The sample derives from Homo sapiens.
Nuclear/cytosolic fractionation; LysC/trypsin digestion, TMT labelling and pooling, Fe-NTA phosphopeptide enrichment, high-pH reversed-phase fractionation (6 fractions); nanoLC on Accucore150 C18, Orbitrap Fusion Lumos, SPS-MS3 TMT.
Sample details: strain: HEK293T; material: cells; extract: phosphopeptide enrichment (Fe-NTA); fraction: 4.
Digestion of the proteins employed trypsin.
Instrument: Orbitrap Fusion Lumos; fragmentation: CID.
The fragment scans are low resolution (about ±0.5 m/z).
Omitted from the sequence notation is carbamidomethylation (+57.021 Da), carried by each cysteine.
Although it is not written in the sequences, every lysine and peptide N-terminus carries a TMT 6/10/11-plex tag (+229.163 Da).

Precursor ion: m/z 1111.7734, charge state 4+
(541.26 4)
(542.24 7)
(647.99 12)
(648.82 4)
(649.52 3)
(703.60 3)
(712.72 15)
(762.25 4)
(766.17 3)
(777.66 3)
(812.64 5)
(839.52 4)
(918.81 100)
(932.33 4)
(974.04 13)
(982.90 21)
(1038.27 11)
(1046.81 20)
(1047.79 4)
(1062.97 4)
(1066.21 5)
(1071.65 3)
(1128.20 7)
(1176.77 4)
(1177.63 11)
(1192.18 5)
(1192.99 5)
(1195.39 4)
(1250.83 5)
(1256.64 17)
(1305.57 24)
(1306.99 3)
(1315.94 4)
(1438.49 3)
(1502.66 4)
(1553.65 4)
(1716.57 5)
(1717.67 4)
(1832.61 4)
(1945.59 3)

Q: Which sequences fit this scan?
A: YDEEGGGEEDQDYDLS[Phospho]QLQQPDTVEPDAIKPVGIR (very high)

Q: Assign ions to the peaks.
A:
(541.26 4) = y5+
(542.24 7) = unassigned
(647.99 12) = y10++
(648.82 4) = unassigned
(649.52 3) = unassigned
(703.60 3) = unassigned
(712.72 15) = y11++
(762.25 4) = unassigned
(766.17 3) = b4+
(777.66 3) = unassigned
(812.64 5) = y13++
(839.52 4) = unassigned
(918.81 100) = y15++
(932.33 4) = unassigned
(974.04 13) = unassigned
(982.90 21) = y16++
(1038.27 11) = y17-NH3++ or a8+
(1046.81 20) = y17++
(1047.79 4) = unassigned
(1062.97 4) = unassigned
(1066.21 5) = b8+
(1071.65 3) = b17-H3PO4++
(1128.20 7) = b18-H3PO4++
(1176.77 4) = b18++
(1177.63 11) = unassigned
(1192.18 5) = b19-H3PO4++
(1192.99 5) = unassigned
(1195.39 4) = b9+
(1250.83 5) = y20++
(1256.64 17) = unassigned
(1305.57 24) = unassigned
(1306.99 3) = unassigned
(1315.94 4) = y22-H3PO4++
(1438.49 3) = b11+
(1502.66 4) = unassigned
(1553.65 4) = b12+
(1716.57 5) = b13+
(1717.67 4) = b13+ 13C
(1832.61 4) = unassigned
(1945.59 3) = unassigned